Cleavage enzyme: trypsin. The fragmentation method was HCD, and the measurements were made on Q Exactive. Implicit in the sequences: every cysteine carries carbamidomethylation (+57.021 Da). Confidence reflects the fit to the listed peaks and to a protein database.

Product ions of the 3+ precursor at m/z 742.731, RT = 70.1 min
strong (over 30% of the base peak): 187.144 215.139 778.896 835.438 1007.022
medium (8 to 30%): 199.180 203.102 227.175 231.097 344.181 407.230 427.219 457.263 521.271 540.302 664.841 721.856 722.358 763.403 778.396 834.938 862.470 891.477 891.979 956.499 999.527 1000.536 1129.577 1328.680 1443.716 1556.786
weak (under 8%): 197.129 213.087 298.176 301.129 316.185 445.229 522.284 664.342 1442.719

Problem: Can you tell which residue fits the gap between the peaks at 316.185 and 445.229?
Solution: The observed gap, 129.044, agrees with the residue mass of glutamate (E), 129.043.

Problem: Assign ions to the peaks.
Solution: a2 = 187.144 | b2-H2O = 197.129 | int LI-CO = 199.180 | int TE-CO = 203.102 | int TE-H2O = 213.087 | b2 = 215.139 | int LI = 227.175 | int TE = 231.097 | b3-H2O = 298.176 | b3 = 316.185 | int LTE = 344.181 | y3 = 407.230 | b4-H2O = 427.219 | b4 = 445.229 | int LTEL = 457.263 | y4 = 521.271 | b5-H2O = 540.302 | y10²⁺ = 664.342 | y11²⁺ = 721.856 | y5 = 763.403 | y12²⁺ = 778.396 | y13²⁺ = 834.938 | y6 = 862.470 | y14²⁺ = 891.477 | y7 = 999.527 | y7 13C = 1000.536 | y11 = 1442.719

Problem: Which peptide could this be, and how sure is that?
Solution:
* TLTELILDAQEHVK(+114.04)NPYK: 0.99

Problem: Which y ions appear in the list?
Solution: y3, y4, y5, y6, y7, y10, y11, y12, y13 and y14.